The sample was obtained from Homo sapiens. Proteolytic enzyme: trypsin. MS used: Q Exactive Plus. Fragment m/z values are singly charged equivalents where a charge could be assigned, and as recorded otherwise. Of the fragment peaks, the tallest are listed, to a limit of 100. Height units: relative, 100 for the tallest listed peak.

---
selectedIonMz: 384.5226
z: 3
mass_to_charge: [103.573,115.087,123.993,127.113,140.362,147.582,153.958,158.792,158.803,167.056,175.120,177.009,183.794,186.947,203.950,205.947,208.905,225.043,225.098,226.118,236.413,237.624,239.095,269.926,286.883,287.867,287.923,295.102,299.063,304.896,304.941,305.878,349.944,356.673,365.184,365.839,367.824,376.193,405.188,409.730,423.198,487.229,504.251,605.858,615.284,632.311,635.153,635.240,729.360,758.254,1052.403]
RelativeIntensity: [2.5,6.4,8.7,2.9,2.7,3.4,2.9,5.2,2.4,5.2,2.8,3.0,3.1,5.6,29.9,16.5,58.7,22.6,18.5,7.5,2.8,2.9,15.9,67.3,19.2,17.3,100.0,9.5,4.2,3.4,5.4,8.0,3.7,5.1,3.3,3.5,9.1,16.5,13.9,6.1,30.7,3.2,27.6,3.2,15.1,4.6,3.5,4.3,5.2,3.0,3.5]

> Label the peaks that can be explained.
175.12 y1
225.10 b2
356.67 y6-NH3 2+
365.18 y6 2+
376.19 y3
405.19 b4-H2O
423.20 b4
487.23 y4-NH3
504.25 y4
615.28 y5-NH3
632.31 y5
729.36 y6

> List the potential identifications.
HSPTPQQSNR
Assignment confidence: very strong
Runners-up: none found

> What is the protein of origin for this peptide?
Serine/arginine repetitive matrix protein 1 (SRRM1, Q8IYB3), residues 413 to 422.

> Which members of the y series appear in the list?
y1, y3, y4, y5 and y6.

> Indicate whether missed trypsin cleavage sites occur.
No missed sites.

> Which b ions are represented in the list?
b2 and b4.